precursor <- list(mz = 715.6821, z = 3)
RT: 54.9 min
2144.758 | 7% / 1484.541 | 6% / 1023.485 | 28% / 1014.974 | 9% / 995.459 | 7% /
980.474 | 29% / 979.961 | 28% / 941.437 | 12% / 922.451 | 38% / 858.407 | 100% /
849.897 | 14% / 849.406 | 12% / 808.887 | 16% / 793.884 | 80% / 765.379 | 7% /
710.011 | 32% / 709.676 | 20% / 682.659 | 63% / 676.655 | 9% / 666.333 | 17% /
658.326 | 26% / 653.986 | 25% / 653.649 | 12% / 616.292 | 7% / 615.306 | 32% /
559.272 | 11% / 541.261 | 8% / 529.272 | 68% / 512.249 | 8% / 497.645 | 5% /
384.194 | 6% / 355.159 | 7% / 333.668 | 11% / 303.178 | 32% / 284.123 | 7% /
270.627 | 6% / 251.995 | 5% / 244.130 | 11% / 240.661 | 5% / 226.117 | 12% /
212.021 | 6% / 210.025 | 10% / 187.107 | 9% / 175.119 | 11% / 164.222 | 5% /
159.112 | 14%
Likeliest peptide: VSDKEGVDRFASSTHPEQR
Est. probability: 99%
PTMs: none
Formula: C89H141N29O33
Intensity explained: 88%
Order not shown by the fragments: V7-D8, R9-A11, P16-E17
Peak annotations: 858.407 y15++, 793.884 y14++, 529.272 y4, 682.659 y18+++, 922.451 y16++, 303.178 y2, 615.306 y16+++, 710.011 precursor-NH3+++, 1023.485 y18++, 979.961 y17++, 658.326 y11++, 653.986 y17+++ 13C, 709.676 precursor-H2O+++, 666.333 y5, 808.887 b15++, 159.112 a2, 849.897 y15-NH3++, 653.649 y17+++, 941.437 y8, 849.406 y15-H2O++, 244.130 int(DK), 559.272 b5, 175.119 y1, 333.668 y5++, 1014.974 y18-NH3++, 187.107 b2, 541.261 b5-H2O, 512.249 y4-NH3, 765.379 y13++, 284.123 b3-H2O, 616.292 b6, 355.159 int(PEQ), 995.459 y9-NH3, 384.194 y6++

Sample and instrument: Species in the dataset: Leishmania tarentolae and Trypanosoma cruzi cruzi. Digestion protease: trypsin. Run on Q Exactive.